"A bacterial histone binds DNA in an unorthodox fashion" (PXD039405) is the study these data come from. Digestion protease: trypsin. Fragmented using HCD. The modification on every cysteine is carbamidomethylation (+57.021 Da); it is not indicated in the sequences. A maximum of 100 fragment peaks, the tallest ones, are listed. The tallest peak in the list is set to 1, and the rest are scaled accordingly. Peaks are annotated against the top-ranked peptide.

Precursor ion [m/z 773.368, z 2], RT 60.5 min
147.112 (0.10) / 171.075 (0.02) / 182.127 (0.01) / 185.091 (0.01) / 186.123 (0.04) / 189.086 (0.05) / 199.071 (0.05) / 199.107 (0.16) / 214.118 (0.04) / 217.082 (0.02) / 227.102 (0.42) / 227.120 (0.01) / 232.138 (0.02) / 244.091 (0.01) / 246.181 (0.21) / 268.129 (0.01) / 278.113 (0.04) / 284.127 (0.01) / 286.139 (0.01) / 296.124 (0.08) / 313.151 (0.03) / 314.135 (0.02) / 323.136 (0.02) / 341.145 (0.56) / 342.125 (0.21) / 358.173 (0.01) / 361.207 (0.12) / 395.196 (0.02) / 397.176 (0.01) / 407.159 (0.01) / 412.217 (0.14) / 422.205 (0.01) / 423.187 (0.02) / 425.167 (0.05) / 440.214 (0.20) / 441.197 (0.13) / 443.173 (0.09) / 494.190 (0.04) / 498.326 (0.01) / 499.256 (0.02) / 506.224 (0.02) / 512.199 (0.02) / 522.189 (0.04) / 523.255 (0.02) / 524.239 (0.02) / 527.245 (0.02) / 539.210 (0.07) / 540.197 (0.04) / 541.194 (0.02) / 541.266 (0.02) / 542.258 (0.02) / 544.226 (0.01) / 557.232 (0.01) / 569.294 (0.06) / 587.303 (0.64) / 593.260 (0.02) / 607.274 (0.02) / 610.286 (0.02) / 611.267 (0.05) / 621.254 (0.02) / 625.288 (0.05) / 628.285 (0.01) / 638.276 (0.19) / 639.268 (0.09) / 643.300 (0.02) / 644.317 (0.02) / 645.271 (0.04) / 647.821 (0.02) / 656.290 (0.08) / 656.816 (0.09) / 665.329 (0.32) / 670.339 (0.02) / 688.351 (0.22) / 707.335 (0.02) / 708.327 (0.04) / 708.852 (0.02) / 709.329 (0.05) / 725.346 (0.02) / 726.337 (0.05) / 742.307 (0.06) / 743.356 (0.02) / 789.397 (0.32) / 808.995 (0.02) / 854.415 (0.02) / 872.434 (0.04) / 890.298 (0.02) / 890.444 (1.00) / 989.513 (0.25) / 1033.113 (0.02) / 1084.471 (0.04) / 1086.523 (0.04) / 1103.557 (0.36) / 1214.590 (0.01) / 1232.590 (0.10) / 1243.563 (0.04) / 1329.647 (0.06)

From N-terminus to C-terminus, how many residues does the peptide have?
14 residues.

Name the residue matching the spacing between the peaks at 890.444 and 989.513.
A difference of 99.069 is observed; it matches valine (V), residue mass 99.068.

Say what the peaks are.
y1 147.11
int. SP 185.09
int. NV-CO 186.12
a2 189.09
b2-H2O 199.07
int. TP 199.11
int. NV 214.12
b2 217.08
int. PE 227.10
int. EN 244.09
y2 246.18
a3 286.14
b3-H2O 296.12
b3 314.14
int. PEN-H2O 323.14
int. PEN 341.15
y3 361.21
b4-H2O 425.17
int. PENV 440.21
int. PEDV 441.20
b4 443.17
b5-H2O 539.21
b5-NH3 540.20
y5-H2O 569.29
y5 587.30
b6-H2O 638.28
b6 656.29
y12-NH3^2+ 656.82
y12^2+ 665.33
y6-H2O 670.34
y6 688.35
y7 789.40
y8-H2O 872.43
y8 890.44
y9 989.51
y10-NH3 1086.52
y10 1103.56
y11-H2O 1214.59
y11 1232.59
y12 1329.65

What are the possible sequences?
ESPENVTTTPEDVK 99%

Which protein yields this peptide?
Glycerol-3-phosphate dehydrogenase (B9G79_17285, A0A1Z3NCN3, Bdellovibrio bacteriovorus), residues 302 to 315; number of other genes with the same peptide: 1.

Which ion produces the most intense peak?
Peak m/z 890.444 -> y8: the last 8 residues (TTTPEDVK), charge 1+.

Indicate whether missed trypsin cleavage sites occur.
None were missed.

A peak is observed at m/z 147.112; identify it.
The annotation at m/z 147.112 is y1, which stands for the last residue (K), charge 1+.